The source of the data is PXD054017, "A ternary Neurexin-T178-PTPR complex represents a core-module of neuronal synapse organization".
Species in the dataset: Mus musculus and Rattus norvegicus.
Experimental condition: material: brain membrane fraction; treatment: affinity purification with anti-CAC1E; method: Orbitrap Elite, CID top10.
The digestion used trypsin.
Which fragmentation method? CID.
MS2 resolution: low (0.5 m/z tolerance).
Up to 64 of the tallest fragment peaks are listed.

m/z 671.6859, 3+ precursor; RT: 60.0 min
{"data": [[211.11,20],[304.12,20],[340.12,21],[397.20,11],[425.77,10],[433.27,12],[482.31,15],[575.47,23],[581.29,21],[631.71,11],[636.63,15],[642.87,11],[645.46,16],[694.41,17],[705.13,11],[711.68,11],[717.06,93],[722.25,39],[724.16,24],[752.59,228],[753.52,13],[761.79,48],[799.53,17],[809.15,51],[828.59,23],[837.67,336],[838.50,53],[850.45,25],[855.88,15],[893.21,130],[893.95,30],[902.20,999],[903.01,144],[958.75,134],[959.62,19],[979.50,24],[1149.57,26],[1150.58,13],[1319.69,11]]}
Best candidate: PIEGLALGLGLEKC(cam)EEER - 99%
Molecular formula: C86H145N23O30S | Precursor error: +5.5 ppm | Cleavages seen: 12 of 17 | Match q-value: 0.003
Ions assigned: 211.11: b2, 304.12: y2, 340.12: b3, 397.20: b4, 575.47: y9^2, 581.29: b6, 694.41: b7, 717.06: y12^2, 722.25: y5, 752.59: y13^2, 809.15: y14^2, 828.59: y15-H2O^2, 837.67: y15^2, 850.45: y6, 893.21: y16-H2O^2, 902.20: y16^2, 958.75: y17^2, 979.50: y7, 1149.57: y9, 1150.58: y9 13C, 1319.69: y11